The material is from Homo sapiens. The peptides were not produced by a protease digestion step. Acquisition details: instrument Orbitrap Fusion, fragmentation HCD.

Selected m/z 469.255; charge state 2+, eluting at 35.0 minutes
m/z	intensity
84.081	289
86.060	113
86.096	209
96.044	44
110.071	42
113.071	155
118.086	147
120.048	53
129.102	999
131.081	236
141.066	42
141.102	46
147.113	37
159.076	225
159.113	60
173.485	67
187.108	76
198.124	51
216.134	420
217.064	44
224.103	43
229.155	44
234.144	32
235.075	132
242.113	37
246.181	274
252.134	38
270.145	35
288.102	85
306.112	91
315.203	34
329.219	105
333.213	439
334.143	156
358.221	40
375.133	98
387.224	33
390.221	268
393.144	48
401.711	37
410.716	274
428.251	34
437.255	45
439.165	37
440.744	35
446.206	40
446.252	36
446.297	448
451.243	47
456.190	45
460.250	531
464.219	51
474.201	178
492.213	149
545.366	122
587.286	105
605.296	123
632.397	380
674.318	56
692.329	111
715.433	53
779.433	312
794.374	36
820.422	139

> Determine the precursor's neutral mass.
Using (m/z − 1.00728) × 2, the mass is 936.495 Da.

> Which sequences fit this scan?
GTM(ox)SVISKV 99%

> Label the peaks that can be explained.
118.086 -> y1 | 246.181 -> y2 | 333.213 -> y3 | 446.297 -> y4 | 545.366 -> y5 | 632.397 -> y6 | 779.433 -> y7 | 390.221 -> y7²⁺ | 440.744 -> y8²⁺ | 159.076 -> b2 | 306.112 -> b3 | 393.144 -> b4 | 492.213 -> b5 | 605.296 -> b6 | 692.329 -> b7 | 820.422 -> b8 | 410.716 -> b8²⁺ | 229.155 -> y2-NH3 | 315.203 -> y3-H2O | 715.433 -> y7-CH4SO | 358.221 -> y7-CH4SO²⁺ | 141.066 -> b2-H2O | 242.113 -> b3-CH4SO | 288.102 -> b3-H2O | 375.133 -> b4-H2O | 474.201 -> b5-H2O | 587.286 -> b6-H2O | 674.318 -> b7-H2O | 401.711 -> b8-H2O²⁺ | 131.081 -> a2 | 464.219 -> a5 | 437.255 -> p-CH4SO²⁺ | 460.250 -> p-H2O²⁺ | 159.113 -> SV-CO internal | 187.108 -> SV internal | 198.124 -> SK-H2O internal | 216.134 -> SK internal | 217.064 -> M(ox)S-H2O internal | 235.075 -> M(ox)S internal | 329.219 -> ISK internal | 334.143 -> M(ox)SV internal | 387.224 -> SVIS internal | 84.081 -> imm. K-NH3 | 86.096 -> imm. L/I

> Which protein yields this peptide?
Serine/threonine-protein kinase ICK (CILK1, Q9UPZ9), residues 530 to 538.

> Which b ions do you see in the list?
b2, b3, b4, b5, b6, b7 and b8.

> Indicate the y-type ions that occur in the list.
y1, y2, y3, y4, y5, y6, y7 and y8.

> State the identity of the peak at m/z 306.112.
Peak at m/z 306.112, assigned b3: the first 3 residues (GTM), charge 1+.